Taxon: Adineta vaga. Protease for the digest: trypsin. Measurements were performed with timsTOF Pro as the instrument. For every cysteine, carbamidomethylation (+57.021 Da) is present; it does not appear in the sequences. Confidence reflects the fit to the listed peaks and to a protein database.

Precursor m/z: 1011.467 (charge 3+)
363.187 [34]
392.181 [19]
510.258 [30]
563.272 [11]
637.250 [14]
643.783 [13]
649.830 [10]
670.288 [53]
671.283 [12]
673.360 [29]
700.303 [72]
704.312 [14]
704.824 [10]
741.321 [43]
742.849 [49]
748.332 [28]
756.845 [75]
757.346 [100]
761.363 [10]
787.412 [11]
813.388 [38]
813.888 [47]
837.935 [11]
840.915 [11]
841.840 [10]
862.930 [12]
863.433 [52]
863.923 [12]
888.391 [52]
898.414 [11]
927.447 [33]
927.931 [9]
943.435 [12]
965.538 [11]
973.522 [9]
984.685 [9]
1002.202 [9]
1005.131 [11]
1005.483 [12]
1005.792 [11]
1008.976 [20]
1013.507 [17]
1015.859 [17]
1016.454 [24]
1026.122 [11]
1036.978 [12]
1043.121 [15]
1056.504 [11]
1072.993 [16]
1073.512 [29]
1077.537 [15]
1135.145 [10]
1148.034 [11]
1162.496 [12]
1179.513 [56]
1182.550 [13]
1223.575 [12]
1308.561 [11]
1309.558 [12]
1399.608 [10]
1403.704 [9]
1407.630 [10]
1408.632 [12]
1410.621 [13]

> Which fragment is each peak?
- y3, 363.187
- y4, 510.258
- y5, 670.288
- y6, 741.321
- y7, 888.391
- y8, 1016.454
- y9, 1179.513
- y10, 1308.561
- y11, 1407.630
- y11++, 704.312
- y22++, 1408.632
- b5, 637.250
- b11, 1399.608
- b11++, 700.303
- b12++, 756.845
- b13++, 813.388
- b14++, 862.930
- b15++, 927.447
- b16++, 1008.976
- b17++, 1072.993
- y9-NH3, 1162.496
- b12-NH3++, 748.332
- p-H2O+++, 1005.483
- p-NH3+++, 1005.792
- internal YLD, 392.181
- b12++ M+1, 757.346
- b13++ M+1, 813.888
- y10 M+1, 1309.558

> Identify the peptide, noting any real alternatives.
SEQEYKEYLDNLLVEYQFACFSEK (0.99)

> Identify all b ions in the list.
b5, b11, b12, b13, b14, b15, b16 and b17.

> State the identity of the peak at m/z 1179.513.
The peak at m/z 1179.513 is y9: the last 9 residues (YQFACFSEK), charge 1+.

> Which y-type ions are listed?
y3, y4, y5, y6, y7, y8, y9, y10, y11 and y22.

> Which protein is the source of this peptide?
Cytochrome c oxidase assembly factor 7 (XAT740_LOCUS21985, A0A814U8D9, Adineta ricciae), residues 8 to 31.